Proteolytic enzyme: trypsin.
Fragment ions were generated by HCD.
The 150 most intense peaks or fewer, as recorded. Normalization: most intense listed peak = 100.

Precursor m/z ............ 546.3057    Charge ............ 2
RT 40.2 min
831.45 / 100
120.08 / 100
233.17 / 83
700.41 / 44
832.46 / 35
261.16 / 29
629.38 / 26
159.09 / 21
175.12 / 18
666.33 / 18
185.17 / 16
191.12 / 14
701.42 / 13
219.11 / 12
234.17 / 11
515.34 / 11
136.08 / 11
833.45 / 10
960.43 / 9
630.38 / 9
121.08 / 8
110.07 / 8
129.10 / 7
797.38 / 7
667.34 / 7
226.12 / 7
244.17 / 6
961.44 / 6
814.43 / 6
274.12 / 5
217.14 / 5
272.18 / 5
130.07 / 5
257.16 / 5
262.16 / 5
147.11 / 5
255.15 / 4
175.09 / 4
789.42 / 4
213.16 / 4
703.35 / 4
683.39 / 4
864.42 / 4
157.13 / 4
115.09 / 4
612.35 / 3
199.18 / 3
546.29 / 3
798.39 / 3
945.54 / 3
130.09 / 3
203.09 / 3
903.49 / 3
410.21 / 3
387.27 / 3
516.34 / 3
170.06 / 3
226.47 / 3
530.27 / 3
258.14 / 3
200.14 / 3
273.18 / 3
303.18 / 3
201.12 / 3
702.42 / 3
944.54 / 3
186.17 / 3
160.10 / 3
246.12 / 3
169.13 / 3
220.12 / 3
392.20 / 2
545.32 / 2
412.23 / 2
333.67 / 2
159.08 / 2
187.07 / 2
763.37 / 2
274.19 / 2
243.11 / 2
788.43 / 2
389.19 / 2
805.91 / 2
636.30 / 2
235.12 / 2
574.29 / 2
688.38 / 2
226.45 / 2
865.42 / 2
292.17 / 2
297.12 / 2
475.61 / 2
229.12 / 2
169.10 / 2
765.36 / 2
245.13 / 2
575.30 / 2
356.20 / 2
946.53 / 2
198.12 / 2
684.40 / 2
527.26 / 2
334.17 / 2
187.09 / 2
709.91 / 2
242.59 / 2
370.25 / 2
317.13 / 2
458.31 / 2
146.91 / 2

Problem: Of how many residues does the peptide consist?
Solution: Length: 10 residues.

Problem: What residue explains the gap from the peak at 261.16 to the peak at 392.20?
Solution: The gap comes to 131.04. The residue that fits is methionine (M), residue mass 131.04.

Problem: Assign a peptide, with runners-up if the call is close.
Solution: FIMANGALVR [99%]

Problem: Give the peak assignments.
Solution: 120.08 imm F, 121.08 imm F 13C, 175.09 internal MA-CO, 175.12 y1, 185.17 internal LV-CO, 186.17 internal LV-CO 13C, 203.09 internal MA, 213.16 internal LV, 217.14 internal IM-CO, 233.17 a2, 234.17 a2 13C, 243.11 internal ANG, 245.13 internal IM, 257.16 y2-NH3, 261.16 b2, 262.16 b2 13C, 274.19 y2, 317.13 internal MAN, 356.20 internal NGAL, 370.25 y3-NH3, 387.27 y3, 392.20 b3, 458.31 y4, 515.34 y5, 516.34 y5 13C, 612.35 y6-NH3, 629.38 y6, 630.38 y6 13C, 683.39 y7-NH3, 684.40 y7-NH3 13C, 700.41 y7, 701.42 y7 13C, 702.42 y7 13C2, 814.43 y8-NH3, 831.45 y8, 832.46 y8 13C, 944.54 y9